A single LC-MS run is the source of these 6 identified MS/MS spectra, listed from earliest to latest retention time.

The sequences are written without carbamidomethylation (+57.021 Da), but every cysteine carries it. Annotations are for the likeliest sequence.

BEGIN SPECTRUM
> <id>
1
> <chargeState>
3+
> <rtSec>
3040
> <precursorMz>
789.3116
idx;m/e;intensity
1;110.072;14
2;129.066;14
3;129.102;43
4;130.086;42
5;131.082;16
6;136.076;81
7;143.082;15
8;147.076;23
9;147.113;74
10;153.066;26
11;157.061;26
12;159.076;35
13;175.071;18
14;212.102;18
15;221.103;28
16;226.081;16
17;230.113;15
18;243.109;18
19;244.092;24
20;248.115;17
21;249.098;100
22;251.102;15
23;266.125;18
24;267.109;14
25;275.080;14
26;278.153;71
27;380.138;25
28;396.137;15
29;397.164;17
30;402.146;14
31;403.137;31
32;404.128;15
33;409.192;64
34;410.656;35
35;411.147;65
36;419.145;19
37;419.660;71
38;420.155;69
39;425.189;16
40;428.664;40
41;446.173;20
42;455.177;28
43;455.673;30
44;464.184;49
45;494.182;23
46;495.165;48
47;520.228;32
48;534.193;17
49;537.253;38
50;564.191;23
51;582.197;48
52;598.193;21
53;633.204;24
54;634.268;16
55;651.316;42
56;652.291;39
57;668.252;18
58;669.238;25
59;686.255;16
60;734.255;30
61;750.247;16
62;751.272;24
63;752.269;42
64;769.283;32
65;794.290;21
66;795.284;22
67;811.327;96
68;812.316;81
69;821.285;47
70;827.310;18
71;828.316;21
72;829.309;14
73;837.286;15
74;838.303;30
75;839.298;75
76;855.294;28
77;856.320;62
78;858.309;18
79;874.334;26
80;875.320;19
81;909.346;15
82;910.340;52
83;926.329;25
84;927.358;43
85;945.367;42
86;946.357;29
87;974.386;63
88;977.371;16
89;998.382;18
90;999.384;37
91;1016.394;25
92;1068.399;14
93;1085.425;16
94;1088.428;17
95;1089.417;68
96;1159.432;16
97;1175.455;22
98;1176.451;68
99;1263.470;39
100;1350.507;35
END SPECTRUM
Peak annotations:
* 147.113 = y1 +K
* 278.153 = y2 +M
* 409.192 = y3 +M
* 537.253 = y4 +Q
* 811.327 = y6 +CN
* 974.386 = y7 +Y
* 1089.417 = y8 +N(deam)
* 1176.451 = y9 +S
* 1263.470 = y10 +S
* 1350.507 = y11 +S
* 266.125 = b2 +QH
* 397.164 = b3 +M
* 686.255 = b6 +DSS
* 874.334 = b8 +TS
* 945.367 = b9 +A
* 1016.394 = b10 +A
* 858.309 = b16++
* 129.102 = y1-H2O
* 130.086 = y1-NH3
* 520.228 = y4-NH3
* 634.268 = y5-NH3
* 794.290 = y6-NH3
* 1159.432 = y9-NH3
* 248.115 = b2-H2O
* 249.098 = b2-NH3
* 380.138 = b3-NH3
* 494.182 = b4-H2O
* 495.165 = b4-NH3
* 582.197 = b5-NH3
* 668.252 = b6-H2O
* 669.238 = b6-NH3
* 769.283 = b7-H2O
* 856.320 = b8-H2O
* 428.664 = b8-H2O++
* 927.358 = b9-H2O
* 464.184 = b9-H2O++
* 998.382 = b10-H2O
* 999.384 = b10-NH3
* 1085.425 = b11-H2O
* 131.082 = internal SA-CO
* 143.082 = internal AA
* 147.076 = internal SS-CO
* 157.061 = internal SS-H2O
* 159.076 = internal SA
* 175.071 = internal SS
* 212.102 = internal SAA-H2O
* 230.113 = internal SAA
* 243.109 = internal NQ
* 275.080 = internal CN
* 403.137 = internal CNQ
* 110.072 = immonium H
* 136.076 = immonium Y
Suggested sequence: QHMDSSTSAASSSN(deam)YCNQMMK
Reliability: 0.95
Formula: C91H144N28O38S4; Protein match: Ribonuclease pancreatic (RNASE1, P61823); Location: 37-57

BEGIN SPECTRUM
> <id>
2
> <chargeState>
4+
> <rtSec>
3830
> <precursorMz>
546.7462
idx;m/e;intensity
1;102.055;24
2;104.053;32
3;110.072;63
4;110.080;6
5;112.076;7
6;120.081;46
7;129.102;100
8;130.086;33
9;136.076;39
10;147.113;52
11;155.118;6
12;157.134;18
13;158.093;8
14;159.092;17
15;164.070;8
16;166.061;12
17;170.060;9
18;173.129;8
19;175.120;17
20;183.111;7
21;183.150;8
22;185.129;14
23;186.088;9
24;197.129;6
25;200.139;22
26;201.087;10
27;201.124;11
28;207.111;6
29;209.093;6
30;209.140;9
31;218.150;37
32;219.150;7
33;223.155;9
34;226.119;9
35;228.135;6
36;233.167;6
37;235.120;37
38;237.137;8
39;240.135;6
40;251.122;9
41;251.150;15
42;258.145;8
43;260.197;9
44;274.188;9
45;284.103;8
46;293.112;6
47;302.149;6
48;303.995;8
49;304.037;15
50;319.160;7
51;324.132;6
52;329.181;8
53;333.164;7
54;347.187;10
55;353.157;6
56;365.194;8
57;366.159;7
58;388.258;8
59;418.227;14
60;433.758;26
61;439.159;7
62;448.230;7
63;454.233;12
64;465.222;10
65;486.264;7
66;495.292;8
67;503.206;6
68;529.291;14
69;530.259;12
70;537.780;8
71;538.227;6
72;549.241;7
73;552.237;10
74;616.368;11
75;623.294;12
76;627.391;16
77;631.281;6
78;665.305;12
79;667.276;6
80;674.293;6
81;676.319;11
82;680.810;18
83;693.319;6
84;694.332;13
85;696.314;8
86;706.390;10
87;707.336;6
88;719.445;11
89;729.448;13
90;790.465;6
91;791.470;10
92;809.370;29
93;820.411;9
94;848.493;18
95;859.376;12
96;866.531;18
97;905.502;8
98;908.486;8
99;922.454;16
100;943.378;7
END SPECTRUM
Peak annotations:
* 147.113 = y1 +K
* 218.150 = y2 +A
* 347.187 = y3 +E
* 418.227 = y4 +A
* 694.332 = y6 +FE
* 809.370 = y7 +D
* 922.454 = y8 +I
* 530.259 = y9++ +H
* 623.294 = y11++ +GE
* 680.810 = y12++ +D
* 859.376 = y15++ +NNE
* 366.159 = b3 +MPH
* 465.222 = b4 +V
* 693.319 = b6 +NN
* 129.102 = y1-H2O
* 130.086 = y1-NH3
* 200.139 = y2-H2O
* 201.124 = y2-NH3
* 329.181 = y3-H2O
* 676.319 = y6-H2O
* 324.132 = internal GEH
* 439.159 = internal DGEH
* 448.230 = internal PHVN
* 102.055 = immonium E
* 104.053 = immonium M
* 110.072 = immonium H
* 120.081 = immonium F
Suggested sequence: MPHVNNEDGEHIDFEAEAK picked at isotope +2
Reliability: 0.99
Formula: C92H136N26O34S

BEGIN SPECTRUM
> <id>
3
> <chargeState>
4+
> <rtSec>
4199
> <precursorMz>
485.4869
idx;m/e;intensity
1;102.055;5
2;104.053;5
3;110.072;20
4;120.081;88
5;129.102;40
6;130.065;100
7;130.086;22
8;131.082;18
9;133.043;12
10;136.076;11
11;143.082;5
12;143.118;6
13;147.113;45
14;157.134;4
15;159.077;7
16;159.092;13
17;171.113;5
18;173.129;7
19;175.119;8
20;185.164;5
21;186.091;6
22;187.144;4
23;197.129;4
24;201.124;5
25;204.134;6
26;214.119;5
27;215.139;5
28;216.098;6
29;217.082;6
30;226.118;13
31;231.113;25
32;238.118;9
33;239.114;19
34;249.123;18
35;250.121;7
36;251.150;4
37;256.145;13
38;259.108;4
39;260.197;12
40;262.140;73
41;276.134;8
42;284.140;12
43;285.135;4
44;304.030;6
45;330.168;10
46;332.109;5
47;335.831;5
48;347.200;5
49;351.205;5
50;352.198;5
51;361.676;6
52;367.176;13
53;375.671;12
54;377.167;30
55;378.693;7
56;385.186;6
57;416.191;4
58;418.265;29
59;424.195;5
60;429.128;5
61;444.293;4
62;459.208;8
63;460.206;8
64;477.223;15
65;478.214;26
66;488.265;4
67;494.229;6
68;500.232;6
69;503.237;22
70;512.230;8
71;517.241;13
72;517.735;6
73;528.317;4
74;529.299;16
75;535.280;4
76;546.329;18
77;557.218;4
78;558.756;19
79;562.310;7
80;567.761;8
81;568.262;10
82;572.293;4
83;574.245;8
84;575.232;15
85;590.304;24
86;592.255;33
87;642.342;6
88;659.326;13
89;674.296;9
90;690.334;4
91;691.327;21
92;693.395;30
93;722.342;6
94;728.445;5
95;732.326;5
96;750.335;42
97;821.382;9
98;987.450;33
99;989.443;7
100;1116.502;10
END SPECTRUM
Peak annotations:
* 147.113 = y1 +K
* 262.140 = y2 +D
* 377.167 = y3 +N(deam)
* 478.214 = y4 +T
* 592.255 = y5 +N
* 691.327 = y6 +V
* 239.114 = b2 +TH
* 477.223 = b4 +TH
* 590.304 = b5 +I
* 750.335 = b6 +C
* 375.671 = b6++
* 424.195 = b7++ +P
* 517.241 = b8++ +W
* 567.761 = b9++ +T
* 129.102 = y1-H2O
* 130.086 = y1-NH3
* 460.206 = y4-H2O
* 574.245 = y5-H2O
* 575.232 = y5-NH3
* 674.296 = y6-NH3
* 459.208 = b4-H2O
* 572.293 = b5-H2O
* 732.326 = b6-H2O
* 1116.502 = b9-H2O
* 558.756 = b9-H2O++
* 722.342 = b12-NH3++
* 562.310 = a5
* 332.109 = internal TN(deam)D
* 352.198 = internal THI
* 367.176 = internal PWT-H2O
* 385.186 = internal PWT
* 512.230 = internal THIC
* 110.072 = immonium H
* 133.043 = immonium C(cam)
* 159.092 = immonium W
* 568.262 = b9++ isotope
Suggested sequence: THTHICPWTIVNTN(deam)DK picked at isotope +1
Reliability: 0.90
Formula: C84H128N24O27S; Protein match: ADP/GDP-polyphosphate phosphotransferase (ppk2, A0AAI8MHA8); Location: 218-233

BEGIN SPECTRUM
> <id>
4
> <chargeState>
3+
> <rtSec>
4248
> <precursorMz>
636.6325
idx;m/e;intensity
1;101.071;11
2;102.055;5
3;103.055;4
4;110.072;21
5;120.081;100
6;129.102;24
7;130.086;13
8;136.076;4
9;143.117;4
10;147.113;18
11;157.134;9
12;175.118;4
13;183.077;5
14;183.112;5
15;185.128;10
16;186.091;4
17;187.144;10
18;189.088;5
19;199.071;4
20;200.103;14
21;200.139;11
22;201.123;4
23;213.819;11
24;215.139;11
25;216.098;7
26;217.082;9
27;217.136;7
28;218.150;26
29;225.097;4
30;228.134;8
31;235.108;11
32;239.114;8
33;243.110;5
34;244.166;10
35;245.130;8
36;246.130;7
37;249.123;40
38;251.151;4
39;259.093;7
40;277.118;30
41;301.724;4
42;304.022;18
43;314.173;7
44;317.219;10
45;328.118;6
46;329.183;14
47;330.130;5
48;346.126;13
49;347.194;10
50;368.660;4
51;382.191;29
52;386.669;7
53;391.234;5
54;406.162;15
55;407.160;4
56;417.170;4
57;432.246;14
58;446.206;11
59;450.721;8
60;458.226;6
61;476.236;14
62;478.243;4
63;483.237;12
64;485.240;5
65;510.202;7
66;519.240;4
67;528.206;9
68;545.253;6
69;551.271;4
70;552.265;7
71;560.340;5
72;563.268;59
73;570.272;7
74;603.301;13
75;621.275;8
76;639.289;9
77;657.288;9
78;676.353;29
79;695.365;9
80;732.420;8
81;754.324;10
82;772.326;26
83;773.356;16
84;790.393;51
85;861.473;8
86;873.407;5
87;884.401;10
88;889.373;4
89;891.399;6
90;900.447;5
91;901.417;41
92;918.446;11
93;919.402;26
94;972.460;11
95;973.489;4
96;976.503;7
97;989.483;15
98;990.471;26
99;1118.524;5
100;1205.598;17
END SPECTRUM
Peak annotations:
* 147.113 = y1 +K
* 218.150 = y2 +A
* 347.194 = y3 +E
* 476.236 = y4 +E
* 563.268 = y5 +S
* 676.353 = y6 +L
* 790.393 = y7 +N
* 918.446 = y8 +Q
* 989.483 = y9 +A
* 245.130 = b2 +ML
* 382.191 = b3 +H
* 483.237 = b4 +T
* 570.272 = b5 +S
* 772.326 = b7 +SN(deam)
* 386.669 = b7++
* 919.402 = b8 +F
* 129.102 = y1-H2O
* 130.086 = y1-NH3
* 200.139 = y2-H2O
* 201.123 = y2-NH3
* 329.183 = y3-H2O
* 458.226 = y4-H2O
* 545.253 = y5-H2O
* 773.356 = y7-NH3
* 900.447 = y8-H2O
* 901.417 = y8-NH3
* 450.721 = y8-H2O++
* 972.460 = y9-NH3
* 552.265 = b5-H2O
* 639.289 = b6-H2O
* 754.324 = b7-H2O
* 217.136 = a2
* 891.399 = a8
* 189.088 = internal TS
* 199.071 = internal SE-H2O
* 200.103 = internal AQ
* 217.082 = internal SE
* 228.134 = internal NL
* 239.114 = internal HT
* 243.110 = internal QN
* 251.151 = internal LH
* 259.093 = internal EE
* 330.130 = internal EEA
* 346.126 = internal SEE
* 101.071 = immonium Q
* 102.055 = immonium E
* 110.072 = immonium H
* 120.081 = immonium F
Suggested sequence: MLHTSSN(deam)FAQNLSEEAK
Reliability: 0.90
Formula: C80H126N22O30S

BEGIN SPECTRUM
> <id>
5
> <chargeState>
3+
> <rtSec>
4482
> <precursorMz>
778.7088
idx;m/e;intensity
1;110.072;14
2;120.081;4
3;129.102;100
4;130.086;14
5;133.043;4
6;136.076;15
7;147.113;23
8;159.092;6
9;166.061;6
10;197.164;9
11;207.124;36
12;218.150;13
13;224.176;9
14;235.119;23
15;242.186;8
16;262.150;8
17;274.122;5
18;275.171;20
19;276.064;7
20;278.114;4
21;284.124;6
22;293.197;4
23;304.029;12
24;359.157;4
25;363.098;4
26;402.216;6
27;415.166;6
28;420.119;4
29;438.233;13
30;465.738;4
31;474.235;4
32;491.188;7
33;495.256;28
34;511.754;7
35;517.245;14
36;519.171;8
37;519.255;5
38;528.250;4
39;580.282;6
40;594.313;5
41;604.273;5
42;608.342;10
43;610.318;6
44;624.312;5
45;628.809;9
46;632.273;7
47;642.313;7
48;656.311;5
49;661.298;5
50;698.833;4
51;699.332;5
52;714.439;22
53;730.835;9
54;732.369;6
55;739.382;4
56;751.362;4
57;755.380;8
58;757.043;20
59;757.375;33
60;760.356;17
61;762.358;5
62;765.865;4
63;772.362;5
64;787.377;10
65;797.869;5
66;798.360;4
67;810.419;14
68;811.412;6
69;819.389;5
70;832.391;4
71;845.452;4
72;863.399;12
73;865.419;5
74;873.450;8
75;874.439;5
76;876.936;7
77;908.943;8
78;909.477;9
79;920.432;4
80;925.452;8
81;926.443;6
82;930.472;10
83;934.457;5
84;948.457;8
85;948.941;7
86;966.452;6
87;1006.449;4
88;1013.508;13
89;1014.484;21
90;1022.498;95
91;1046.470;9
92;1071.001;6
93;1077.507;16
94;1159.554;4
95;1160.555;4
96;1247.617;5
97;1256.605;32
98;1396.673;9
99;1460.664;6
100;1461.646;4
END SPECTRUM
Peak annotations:
* 147.113 = y1 +K
* 218.150 = y2 +A
* 275.171 = y3 +G
* 438.233 = y4 +Y
* 495.256 = y5 +G
* 608.342 = y6 +I
* 739.382 = y7 +M
* 810.419 = y8 +A
* 925.452 = y9 +D
* 1022.498 = y10 +P
* 511.754 = y10++
* 1159.554 = y11 +H
* 580.282 = y11++
* 1256.605 = y12 +P
* 628.809 = y12++
* 1460.664 = y14 +GM(ox)
* 730.835 = y14++
* 787.377 = y15++ +I
* 865.419 = y17++ +GV
* 908.943 = y18++ +S
* 966.452 = y19++ +D
* 1046.470 = y20++ +C
* 242.186 = b2 +KL
* 402.216 = b3 +C
* 517.245 = b4 +D
* 604.273 = b5 +S
* 661.298 = b6 +G
* 873.450 = b8 +VI
* 930.472 = b9 +G
* 465.738 = b9++
* 1077.507 = b10 +M(ox)
* 656.311 = b12++ +PH
* 762.358 = b14++ +PD
* 797.869 = b15++ +A
* 863.399 = b16++ +M
* 129.102 = y1-H2O
* 130.086 = y1-NH3
* 1396.673 = y14-CH4SO
* 698.833 = y14-CH4SO++
* 755.380 = y15-CH4SO++
* 876.936 = y18-CH4SO++
* 934.457 = y19-CH4SO++
* 224.176 = b2-H2O
* 1013.508 = b10-CH4SO
* 1247.617 = b12-CH4SO
* 845.452 = a8
* 757.043 = precursor-CH4SO+++
* 772.362 = precursor-H2O+++
* 207.124 = internal PH-CO
* 235.119 = internal PH
* 274.122 = internal LC
* 276.064 = internal CD
* 278.114 = internal GYG
* 284.124 = internal PDA
* 359.157 = internal DSGV
* 363.098 = internal CDS
* 415.166 = internal PDAM
* 420.119 = internal CDSG
* 528.250 = internal PDAMI
* 110.072 = immonium H
* 133.043 = immonium C(cam)
* 136.076 = immonium Y
* 699.332 = y14-CH4SO++ isotope
* 757.375 = precursor-CH4SO+++ isotope
* 1160.555 = y11 isotope
Suggested sequence: KLCDSGVIGM(ox)PHPDAMIGYGAK picked at isotope +1
Reliability: 0.99
Formula: C100H161N27O31S3

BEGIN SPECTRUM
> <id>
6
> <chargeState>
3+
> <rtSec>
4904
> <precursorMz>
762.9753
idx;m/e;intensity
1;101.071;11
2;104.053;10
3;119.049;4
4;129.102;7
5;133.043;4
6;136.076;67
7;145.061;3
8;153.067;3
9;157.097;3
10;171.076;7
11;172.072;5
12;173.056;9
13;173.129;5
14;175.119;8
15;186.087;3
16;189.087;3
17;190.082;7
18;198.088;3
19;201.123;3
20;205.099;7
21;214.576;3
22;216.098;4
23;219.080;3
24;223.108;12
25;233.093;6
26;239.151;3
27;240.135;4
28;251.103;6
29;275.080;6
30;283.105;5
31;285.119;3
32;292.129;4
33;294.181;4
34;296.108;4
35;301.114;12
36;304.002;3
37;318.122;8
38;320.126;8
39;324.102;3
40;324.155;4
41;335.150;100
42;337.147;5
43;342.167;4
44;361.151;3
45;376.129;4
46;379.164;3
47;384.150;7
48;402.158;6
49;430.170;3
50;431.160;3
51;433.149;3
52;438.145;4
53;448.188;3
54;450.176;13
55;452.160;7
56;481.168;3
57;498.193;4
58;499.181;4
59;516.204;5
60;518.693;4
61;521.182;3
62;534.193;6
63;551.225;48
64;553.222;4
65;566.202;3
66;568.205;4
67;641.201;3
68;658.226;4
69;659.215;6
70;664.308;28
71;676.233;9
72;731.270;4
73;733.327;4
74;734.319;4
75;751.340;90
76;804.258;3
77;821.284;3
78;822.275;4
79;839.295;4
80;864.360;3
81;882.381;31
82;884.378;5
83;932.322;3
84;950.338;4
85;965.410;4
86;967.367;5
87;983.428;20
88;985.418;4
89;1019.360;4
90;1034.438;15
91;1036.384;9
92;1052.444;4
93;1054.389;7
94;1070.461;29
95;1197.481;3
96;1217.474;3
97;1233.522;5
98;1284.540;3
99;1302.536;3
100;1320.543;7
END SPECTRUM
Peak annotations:
* 175.119 = y1 +R
* 335.150 = y2 +C
* 450.176 = y3 +D
* 551.225 = y4 +T
* 664.308 = y5 +I
* 751.340 = y6 +S
* 882.381 = y7 +M
* 983.428 = y8 +T
* 1070.461 = y9 +S
* 1233.522 = y10 +Y
* 1320.543 = y11 +S
* 173.056 = b2 +N(deam)G
* 301.114 = b3 +Q
* 402.158 = b4 +T
* 516.204 = b5 +N
* 676.233 = b6 +C
* 839.295 = b7 +Y
* 1054.389 = b9 +QS
* 318.122 = y2-NH3
* 433.149 = y3-NH3
* 534.193 = y4-NH3
* 733.327 = y6-H2O
* 734.319 = y6-NH3
* 965.410 = y8-H2O
* 1052.444 = y9-H2O
* 1302.536 = y11-H2O
* 283.105 = b3-H2O
* 384.150 = b4-H2O
* 498.193 = b5-H2O
* 499.181 = b5-NH3
* 658.226 = b6-H2O
* 659.215 = b6-NH3
* 821.284 = b7-H2O
* 822.275 = b7-NH3
* 950.338 = b8-NH3
* 1036.384 = b9-H2O
* 145.061 = a2
* 171.076 = internal ST-H2O
* 173.129 = internal SI-CO
* 186.087 = internal GQ
* 189.087 = internal ST
* 198.088 = internal TN-H2O
* 201.123 = internal SI
* 205.099 = internal TM-CO
* 216.098 = internal TN
* 219.080 = internal MS
* 223.108 = internal SY-CO
* 233.093 = internal TM
* 251.103 = internal SY
* 275.080 = internal NC
* 292.129 = internal YQ
* 296.108 = internal CY-CO
* 320.126 = internal STM
* 324.102 = internal CY
* 361.151 = internal YQS-H2O
* 376.129 = internal TNC
* 379.164 = internal YQS
* 438.145 = internal NCY
* 452.160 = internal CYQ
* 566.202 = internal NCYQ
* 101.071 = immonium Q
* 104.053 = immonium M
* 133.043 = immonium C(cam)
* 136.076 = immonium Y
Suggested sequence: N(deam)GQTNCYQSYSTMSITDCR
Reliability: 0.95
Formula: C90H139N27O37S3; Protein match: Ribonuclease pancreatic (RNASE1, P61823); Location: 93-111

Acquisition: Source organism: Helicobacter cinaedi CCUG 18818 = ATCC BAA-847. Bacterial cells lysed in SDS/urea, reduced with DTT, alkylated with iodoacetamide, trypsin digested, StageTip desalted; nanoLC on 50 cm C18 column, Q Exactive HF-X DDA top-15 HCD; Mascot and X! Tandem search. Sample details: strain: ATCC BAA-847. The sample was digested using trypsin.